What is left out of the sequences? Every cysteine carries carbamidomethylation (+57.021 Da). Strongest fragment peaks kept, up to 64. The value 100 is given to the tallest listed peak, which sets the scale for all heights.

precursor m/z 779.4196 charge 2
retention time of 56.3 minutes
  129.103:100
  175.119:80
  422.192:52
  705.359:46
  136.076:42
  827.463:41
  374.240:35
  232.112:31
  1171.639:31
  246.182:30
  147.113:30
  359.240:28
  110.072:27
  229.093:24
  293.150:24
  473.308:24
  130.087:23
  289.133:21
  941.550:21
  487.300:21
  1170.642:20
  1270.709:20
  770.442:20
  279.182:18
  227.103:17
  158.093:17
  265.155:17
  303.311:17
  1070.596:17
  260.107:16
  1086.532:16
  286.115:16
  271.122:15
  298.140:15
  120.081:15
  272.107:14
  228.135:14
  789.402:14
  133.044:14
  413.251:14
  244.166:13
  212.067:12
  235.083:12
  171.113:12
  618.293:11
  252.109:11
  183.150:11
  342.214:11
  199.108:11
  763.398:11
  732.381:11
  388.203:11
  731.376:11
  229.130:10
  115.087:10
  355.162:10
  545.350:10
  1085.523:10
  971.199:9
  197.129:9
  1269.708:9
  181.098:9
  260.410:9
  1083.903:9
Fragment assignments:
- 129.103: y(1)-H2O
- 827.463: y(9)
- 374.240: y(4)
- 246.182: y(2)
- 147.113: y(1)
- 473.308: y(5)
- 130.087: y(1)-NH3
- 289.133: b(2)
- 1170.642: y(12)
- 770.442: y(8)
- 271.122: b(2)-H2O
- 298.140: int(PEA)
- 272.107: b(2)-NH3
- 228.135: int(AVG)
- 133.044: Imm-C(cam)
- 618.293: b(5)
- 388.203: b(3)
- 731.376: b(6)
- 355.162: int(GPEA)
- 1085.523: b(10)
- 1269.708: y(13)
Potential peptides:
* KCVTELGPEAVGAVK: 99%
Modified residues: only the fixed ones | Chemical formula: C67H116N18O22S | Calculated mass: 1556.8232 Da | Intensity explained: 37% | Cleavages seen: 9 of 14 | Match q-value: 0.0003 | Protein: Secretoglobin family 3A member 1 (Scgb3a1, Q920D7) | Position in protein: 80-94 | Precursor neutral mass: 1556.825 Da

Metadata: Taxonomy: Mus musculus. Sample details: strain: C57BL/6J; material: isolated lung alveolar type 2 cells; genotype: wild type (WT/CreERT). Digestion was done with trypsin. Setup: Q Exactive HF, HCD.